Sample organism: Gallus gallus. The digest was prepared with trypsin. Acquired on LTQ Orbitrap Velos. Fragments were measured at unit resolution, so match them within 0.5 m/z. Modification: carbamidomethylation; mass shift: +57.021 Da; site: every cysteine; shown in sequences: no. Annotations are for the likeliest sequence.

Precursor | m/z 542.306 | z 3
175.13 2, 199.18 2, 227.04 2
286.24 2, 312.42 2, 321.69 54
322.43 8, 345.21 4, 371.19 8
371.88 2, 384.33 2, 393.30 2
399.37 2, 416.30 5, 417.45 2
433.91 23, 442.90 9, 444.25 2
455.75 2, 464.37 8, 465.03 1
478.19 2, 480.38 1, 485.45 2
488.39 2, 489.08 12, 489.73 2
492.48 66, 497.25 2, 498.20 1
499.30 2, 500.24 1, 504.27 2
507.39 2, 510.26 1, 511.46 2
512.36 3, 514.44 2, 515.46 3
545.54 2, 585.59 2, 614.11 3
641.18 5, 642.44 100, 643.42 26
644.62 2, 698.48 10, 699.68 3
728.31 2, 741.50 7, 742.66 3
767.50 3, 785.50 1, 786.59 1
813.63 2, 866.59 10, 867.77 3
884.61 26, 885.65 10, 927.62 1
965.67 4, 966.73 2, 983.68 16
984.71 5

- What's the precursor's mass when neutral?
  The value is 1623.896 Da, the product of (m/z − 1.00728) and 3.

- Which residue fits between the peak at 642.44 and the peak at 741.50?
  Peak-to-peak difference 99.06; matches valine (V), residue mass 99.07.

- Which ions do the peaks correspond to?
  y3 +GLR 345.21, y4 +A 416.30, y6 +PE 642.44, y6²⁺ 321.69, y7 +V 741.50, y7²⁺ 371.19, y9 +SV 927.62, y9²⁺ 464.37, y11²⁺ +WL 614.11, b6 698.48, b7 +S 785.50, b8 +V 884.61, b8²⁺ 442.90, b9 +V 983.68, b9²⁺ 492.48, b7-H2O 767.50, b8-H2O 866.59, b8-H2O²⁺ 433.91, b9-H2O 965.67, y6 13C 643.42, b6 13C 699.68, y7 13C 742.66, b8-H2O 13C 867.77, b8 13C 885.65, b9-H2O 13C 966.73, b9 13C 984.71

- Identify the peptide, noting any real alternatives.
  VADLWLSVVPEAGLR
Conf.: near certain, 99%

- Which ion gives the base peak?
  m/z 642.44 is assigned as y6, that is, the last 6 residues (PEAGLR), charge 1+.

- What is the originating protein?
  Protein TENP (TENP, A0A146J2Y1), residues 72 to 86.